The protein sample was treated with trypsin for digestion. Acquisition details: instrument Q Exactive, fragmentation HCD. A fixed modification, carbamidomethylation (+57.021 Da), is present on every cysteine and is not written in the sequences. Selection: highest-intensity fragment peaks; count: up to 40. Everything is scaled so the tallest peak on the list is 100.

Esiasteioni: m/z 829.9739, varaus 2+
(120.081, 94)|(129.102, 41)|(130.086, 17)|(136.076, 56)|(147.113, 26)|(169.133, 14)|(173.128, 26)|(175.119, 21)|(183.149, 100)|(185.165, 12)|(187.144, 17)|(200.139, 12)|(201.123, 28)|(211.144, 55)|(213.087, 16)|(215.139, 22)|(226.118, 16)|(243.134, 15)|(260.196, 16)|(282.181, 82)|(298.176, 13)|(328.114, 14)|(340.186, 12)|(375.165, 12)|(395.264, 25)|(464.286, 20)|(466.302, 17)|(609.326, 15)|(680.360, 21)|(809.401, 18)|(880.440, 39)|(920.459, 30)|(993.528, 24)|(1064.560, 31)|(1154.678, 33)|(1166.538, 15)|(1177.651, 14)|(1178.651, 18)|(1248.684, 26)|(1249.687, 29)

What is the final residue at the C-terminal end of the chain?
K, lysine.

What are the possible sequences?
SLPIALALAEAGYEIK
P(correct): 99%

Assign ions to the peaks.
129.102 → y1-H2O
130.086 → y1-NH3
136.076 → imm. Y
147.113 → y1
173.128 → a2
201.123 → b2
260.196 → y2
282.181 → internal PIA
298.176 → b3
395.264 → internal LPIA
464.286 → b5-H2O
466.302 → internal PIALA
609.326 → y5
680.360 → y6
809.401 → y7
880.440 → y8
993.528 → y9
1064.560 → y10
1177.651 → y11
1178.651 → y11 M+1
1248.684 → y12
1249.687 → y12 M+1

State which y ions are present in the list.
y1, y2, y5, y6, y7, y8, y9, y10, y11 and y12.

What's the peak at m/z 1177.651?
At m/z 1177.651 the ion is y11, which denotes the last 11 residues (LALAEAGYEIK), charge 1+.

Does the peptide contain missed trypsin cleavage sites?
None.

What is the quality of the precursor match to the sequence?
The theoretical m/z is 829.9718, which gives an error of +2.5 ppm.